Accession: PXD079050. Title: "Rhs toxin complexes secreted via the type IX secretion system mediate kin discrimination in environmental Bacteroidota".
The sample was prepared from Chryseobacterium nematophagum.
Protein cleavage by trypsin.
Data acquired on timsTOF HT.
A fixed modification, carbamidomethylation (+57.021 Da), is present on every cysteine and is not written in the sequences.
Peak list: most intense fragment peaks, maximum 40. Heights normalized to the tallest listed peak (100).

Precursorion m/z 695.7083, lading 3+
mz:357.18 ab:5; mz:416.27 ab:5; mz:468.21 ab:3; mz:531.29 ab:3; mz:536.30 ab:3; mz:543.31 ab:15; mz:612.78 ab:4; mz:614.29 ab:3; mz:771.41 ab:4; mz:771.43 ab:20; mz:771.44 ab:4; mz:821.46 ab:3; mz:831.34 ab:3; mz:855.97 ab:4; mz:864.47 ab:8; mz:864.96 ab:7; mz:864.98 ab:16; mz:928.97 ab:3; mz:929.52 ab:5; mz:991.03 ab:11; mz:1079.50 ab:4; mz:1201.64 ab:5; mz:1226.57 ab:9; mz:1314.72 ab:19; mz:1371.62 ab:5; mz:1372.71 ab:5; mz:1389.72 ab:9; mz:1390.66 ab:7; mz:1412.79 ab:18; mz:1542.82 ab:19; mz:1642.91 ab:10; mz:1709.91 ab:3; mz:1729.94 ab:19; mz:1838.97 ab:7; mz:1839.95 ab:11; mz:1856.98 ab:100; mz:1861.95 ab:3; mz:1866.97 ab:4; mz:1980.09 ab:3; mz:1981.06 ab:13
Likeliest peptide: NIESVEVIDGSGRVVNQIR isolated at M+1
Assignment confidence: 0.90
Mods: none | Molecular formula: C87H150N28O31 | Observed mass: 2084.103 Da (M+1 peak) | Residues whose order the peaks leave open: N1-I2, S4-V5, V7-D9, G10-N16, Q17-R19
Annotated peaks:
357.18,b3
416.27,y3
543.31,y10++
771.43,y14++
864.47,y16++
864.98,y16++ iso1
1412.79,y13
1709.91,y16-H2O
1838.97,y17-H2O
1839.95,y17-NH3
1856.98,y17